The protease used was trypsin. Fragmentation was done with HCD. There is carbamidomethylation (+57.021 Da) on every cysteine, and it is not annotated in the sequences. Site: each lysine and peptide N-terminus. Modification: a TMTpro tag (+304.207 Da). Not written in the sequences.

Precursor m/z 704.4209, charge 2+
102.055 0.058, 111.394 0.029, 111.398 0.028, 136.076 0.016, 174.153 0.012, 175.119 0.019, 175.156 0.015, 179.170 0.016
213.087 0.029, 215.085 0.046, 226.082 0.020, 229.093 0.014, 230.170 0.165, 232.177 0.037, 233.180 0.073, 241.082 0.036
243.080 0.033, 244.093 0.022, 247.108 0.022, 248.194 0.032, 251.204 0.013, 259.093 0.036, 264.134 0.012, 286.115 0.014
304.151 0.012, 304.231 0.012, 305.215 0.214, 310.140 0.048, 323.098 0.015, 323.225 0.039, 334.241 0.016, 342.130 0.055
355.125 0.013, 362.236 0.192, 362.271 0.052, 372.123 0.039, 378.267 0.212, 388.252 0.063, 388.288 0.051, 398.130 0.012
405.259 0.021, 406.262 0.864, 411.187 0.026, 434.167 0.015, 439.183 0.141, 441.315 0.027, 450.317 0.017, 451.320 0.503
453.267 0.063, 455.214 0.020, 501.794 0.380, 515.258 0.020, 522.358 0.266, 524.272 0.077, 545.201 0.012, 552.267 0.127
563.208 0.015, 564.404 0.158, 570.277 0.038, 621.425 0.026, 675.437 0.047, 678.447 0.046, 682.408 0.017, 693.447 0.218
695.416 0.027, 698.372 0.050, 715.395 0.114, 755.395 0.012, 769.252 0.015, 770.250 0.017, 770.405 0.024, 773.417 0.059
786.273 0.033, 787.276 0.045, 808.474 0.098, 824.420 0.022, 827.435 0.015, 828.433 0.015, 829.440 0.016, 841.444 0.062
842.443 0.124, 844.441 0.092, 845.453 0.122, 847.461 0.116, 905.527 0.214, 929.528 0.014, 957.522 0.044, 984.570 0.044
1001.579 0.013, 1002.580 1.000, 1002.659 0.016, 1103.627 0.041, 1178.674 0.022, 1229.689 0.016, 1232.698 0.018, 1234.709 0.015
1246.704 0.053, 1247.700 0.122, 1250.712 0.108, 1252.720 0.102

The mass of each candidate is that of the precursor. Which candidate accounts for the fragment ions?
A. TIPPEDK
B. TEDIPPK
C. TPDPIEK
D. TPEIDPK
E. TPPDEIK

E, TPPDEIK. How many b and y ions does each candidate match? 5 for A, 5 for B, 9 for C, 7 for D and 12 for E.

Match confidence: almost certain
Matched peaks:
- 451.320: y(1) +K
- 564.404: y(2) +I
- 693.447: y(3) +E
- 808.474: y(4) +D
- 905.527: y(5) +P
- 453.267: y(5)^2
- 1002.580: y(6) +P
- 501.794: y(6)^2
- 406.262: b(1) +T
- 715.395: b(4) +PPD
- 844.441: b(5) +E
- 957.522: b(6) +I
- 675.437: y(3)-H2O
- 984.570: y(6)-H2O
- 378.267: a(1)
- 929.528: a(6)
- 695.416: prec-H2O^2
- 213.087: internal PD
- 310.140: internal PPD
- 342.130: internal PDE
- 439.183: internal PPDE
- 455.214: internal PDEI
- 552.267: internal PPDEI
- 102.055: E immonium
- 305.215: intact tag